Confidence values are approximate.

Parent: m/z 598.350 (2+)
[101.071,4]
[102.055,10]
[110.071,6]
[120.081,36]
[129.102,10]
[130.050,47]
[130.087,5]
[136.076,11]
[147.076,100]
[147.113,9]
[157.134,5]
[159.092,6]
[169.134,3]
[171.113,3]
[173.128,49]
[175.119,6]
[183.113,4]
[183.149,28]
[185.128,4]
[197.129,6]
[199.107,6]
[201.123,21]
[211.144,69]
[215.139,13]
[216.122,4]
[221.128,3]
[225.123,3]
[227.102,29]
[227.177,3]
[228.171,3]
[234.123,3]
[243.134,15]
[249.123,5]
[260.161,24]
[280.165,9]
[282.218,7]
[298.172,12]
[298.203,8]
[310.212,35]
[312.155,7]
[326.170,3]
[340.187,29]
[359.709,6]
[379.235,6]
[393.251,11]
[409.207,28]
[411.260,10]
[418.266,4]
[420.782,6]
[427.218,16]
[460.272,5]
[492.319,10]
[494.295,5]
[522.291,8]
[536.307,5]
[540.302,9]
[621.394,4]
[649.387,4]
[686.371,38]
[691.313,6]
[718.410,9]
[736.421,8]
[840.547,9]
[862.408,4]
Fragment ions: 147.076 -> y1; 260.161 -> y2; 460.272 -> y4; 686.371 -> y6; 201.123 -> b2; 298.172 -> b3; 411.260 -> b4; 736.421 -> b7; 130.050 -> y1-NH3; 243.134 -> y2-NH3; 183.113 -> b2-H2O; 280.165 -> b3-H2O; 393.251 -> b4-H2O; 492.319 -> b5-H2O; 718.410 -> b7-H2O; 173.128 -> a2; 169.134 -> internal VP-CO; 183.149 -> internal IP-CO; 197.129 -> internal VP; 199.107 -> internal PE-CO; 211.144 -> internal IP; 227.102 -> internal PE; 310.212 -> internal PLV; 326.170 -> internal VPE; 340.187 -> internal PEL; 427.218 -> internal PELS; 536.307 -> internal PLVPE; 540.302 -> internal PELSL; 649.387 -> internal PLVPEL; 101.071 -> immonium Q; 102.055 -> immonium E
Peptide matches:
* SIPLVPELSLQ: 99%
Formula: C55H94N12O17 | Bond coverage: 7 of 10 | Organism: Danio rerio | Observed mass: 1194.685 Da | Specificity: one end was not made by the enzyme | Residues whose order the peaks leave open: S1-I2, P6-E7, L8-S9

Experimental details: Derived from Danio rerio. Conditions of this sample: material: larval heads. Proteins were subjected to digestion with trypsin. Measurements were performed with Q Exactive as the instrument. Processing: isotope clusters collapsed and converted to charge 1; other peaks left as measured.